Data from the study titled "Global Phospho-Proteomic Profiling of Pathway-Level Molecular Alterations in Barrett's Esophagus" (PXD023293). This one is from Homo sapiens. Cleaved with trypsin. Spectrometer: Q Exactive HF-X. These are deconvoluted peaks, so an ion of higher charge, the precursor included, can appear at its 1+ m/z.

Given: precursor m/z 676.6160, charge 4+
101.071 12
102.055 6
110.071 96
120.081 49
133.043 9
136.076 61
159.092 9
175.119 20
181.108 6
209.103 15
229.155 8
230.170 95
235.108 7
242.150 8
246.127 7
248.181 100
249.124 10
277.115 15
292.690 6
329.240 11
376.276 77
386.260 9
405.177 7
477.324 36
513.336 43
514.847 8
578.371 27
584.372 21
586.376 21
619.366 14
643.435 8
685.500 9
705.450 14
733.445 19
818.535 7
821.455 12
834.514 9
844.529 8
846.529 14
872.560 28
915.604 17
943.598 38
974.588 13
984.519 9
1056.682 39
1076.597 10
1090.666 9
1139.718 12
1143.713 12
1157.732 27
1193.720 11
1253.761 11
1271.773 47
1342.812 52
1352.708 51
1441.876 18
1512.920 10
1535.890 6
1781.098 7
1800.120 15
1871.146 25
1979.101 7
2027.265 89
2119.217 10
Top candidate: IK(+229.16)DFLQGSSC(+57.02)IAGIYNETTK(+229.16) [fairly confident]
Elemental formula: C114[13C]8H197N27[15N]2O37S
Precursor mass error: -0.2 ppm
Cleavages seen: 9 of 19
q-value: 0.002
Protein match: Desmoplakin (DSP, P15924)
Precursor neutral mass: 2702.435 Da
Marked peaks: imm(Q) = 101.071, imm(E) = 102.055, imm(F) = 120.081, imm(C(cam)) = 133.043, imm(Y) = 136.076, tag ion = 230.170, internal IAG = 242.150, y1 = 376.276, y2 = 477.324, y3 = 578.371, b3 = 586.376, a4 = 705.450, b4 = 733.445, a5 = 818.535, y5 = 821.455, b5 = 846.529, b6 = 974.588, y6 = 984.519